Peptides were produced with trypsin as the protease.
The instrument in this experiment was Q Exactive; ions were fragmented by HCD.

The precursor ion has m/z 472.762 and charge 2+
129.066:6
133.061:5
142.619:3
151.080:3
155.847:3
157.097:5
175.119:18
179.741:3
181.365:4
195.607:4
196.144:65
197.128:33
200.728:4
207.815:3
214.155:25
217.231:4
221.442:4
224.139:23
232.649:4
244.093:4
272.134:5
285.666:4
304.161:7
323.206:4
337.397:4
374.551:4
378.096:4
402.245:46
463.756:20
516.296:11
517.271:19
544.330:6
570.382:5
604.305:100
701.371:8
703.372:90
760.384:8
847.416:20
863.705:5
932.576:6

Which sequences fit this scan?
QIVSDLNR, 99%

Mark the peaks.
- y1+, 175.12
- a2+, 214.16
- b2-H2O+, 224.14
- y2-NH3+, 272.13
- b3-H2O+, 323.21
- y3+, 402.25
- precursor-H2O++, 463.76
- y4+, 517.27
- y5+, 604.31
- y6+, 703.37